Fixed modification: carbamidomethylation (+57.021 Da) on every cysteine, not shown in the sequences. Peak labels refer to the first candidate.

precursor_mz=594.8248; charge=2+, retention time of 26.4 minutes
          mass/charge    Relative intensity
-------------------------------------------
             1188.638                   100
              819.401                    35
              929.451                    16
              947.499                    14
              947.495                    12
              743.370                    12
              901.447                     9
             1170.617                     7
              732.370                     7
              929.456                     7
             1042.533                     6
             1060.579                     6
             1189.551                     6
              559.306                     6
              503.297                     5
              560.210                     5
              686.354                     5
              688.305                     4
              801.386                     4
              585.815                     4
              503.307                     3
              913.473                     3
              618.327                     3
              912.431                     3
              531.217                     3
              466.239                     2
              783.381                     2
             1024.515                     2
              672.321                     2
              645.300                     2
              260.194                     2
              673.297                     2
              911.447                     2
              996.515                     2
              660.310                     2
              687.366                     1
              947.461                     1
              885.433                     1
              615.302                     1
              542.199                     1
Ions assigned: y2 260.194 | y4 503.297 | y5 618.327 | y6 732.370 | y7 819.401 | y8 947.495 | y9 1060.579 | y10^2 559.306 | b7 686.354 | b8 743.370 | b9 929.451 | b10 1042.533 | y7-H2O 801.386 | b9-H2O 911.447 | b9-NH3 912.431 | b10-H2O 1024.515 | precursor-H2O^2 585.815 | precursor 1188.638
Top hit: AGLKSNDGWIK (99%)
Modifications: none
Formula: C53H85N15O16
Theoretical neutral mass: 1187.6299 Da
Mass error: +4.4 ppm
Matched intensity: 74%
From protein: Streptolysin O (D1632_04105, A0A3M7LGB3)
Protein positions: 230-240
Organism: Chryseobacterium nematophagum
Measured neutral mass: 1187.635 Da

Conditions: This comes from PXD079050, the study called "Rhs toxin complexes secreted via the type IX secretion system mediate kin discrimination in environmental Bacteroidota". organism=Chryseobacterium nematophagum. Sample details: material: culture supernatant (secreted proteins); genotype: wild type; time: overnight culture; extract: TCA precipitation. The peptides result from digestion with trypsin. Measurements were performed with timsTOF HT as the instrument.